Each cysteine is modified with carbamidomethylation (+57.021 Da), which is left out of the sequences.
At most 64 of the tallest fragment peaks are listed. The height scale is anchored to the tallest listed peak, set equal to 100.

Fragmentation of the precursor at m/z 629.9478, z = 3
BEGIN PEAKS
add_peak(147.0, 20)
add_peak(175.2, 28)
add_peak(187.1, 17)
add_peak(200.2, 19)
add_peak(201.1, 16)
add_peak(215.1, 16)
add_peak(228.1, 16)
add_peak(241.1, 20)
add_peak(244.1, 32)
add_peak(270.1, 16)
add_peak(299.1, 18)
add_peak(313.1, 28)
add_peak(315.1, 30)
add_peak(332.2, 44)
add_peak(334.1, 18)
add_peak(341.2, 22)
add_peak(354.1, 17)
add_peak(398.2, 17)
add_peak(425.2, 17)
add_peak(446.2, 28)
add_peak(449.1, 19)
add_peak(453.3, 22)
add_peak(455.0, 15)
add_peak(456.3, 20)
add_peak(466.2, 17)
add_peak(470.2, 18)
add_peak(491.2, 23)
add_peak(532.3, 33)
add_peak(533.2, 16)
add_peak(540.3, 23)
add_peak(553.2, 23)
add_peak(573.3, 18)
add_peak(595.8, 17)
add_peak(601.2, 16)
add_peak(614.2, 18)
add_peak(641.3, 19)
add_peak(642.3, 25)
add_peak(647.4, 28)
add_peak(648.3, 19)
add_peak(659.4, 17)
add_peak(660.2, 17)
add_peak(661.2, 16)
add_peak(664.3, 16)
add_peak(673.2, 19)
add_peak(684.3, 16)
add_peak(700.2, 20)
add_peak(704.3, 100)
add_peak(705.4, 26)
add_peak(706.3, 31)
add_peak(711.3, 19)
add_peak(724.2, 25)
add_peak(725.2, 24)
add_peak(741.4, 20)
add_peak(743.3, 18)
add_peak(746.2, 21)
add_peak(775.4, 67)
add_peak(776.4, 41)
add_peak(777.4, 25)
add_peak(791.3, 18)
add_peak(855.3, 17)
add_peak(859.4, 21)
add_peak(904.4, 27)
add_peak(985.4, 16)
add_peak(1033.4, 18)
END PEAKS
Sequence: M(+15.99)YN(+0.98)GGTTLEEAGDSINAK
Match confidence: fairly confident
Modified residues: oxidation on M1 and deamidation on N3
Explained intensity: 35%
From protein: Nitrogenase molybdenum-iron protein beta chain (nifK, O84930)
Location: 267-284
Precursor neutral mass: 1886.822 Da
Order not fixed by the main ion series: M1-G5, T7-L8, S14-I15, N16-A17
Identified fragments: 147.0 -> y1 | 315.1 -> y3-NH3 | 332.2 -> y3 | 398.2 -> a3 | 532.3 -> y5 | 540.3 -> b5 | 641.3 -> b6 | 647.4 -> y6 | 704.3 -> y7 | 705.4 -> y7 isotope | 724.2 -> b7-H2O | 775.4 -> y8 | 776.4 -> y8 isotope | 855.3 -> b8 | 904.4 -> y9

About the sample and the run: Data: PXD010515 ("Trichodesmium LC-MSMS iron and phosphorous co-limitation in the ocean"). Species of origin: Trichodesmium erythraeum IMS101. Experimental condition: strain: IMS101. The digesting enzyme was trypsin. The instrument was Orbitrap Fusion. Fragment masses are of low resolution, good to about 0.5 m/z.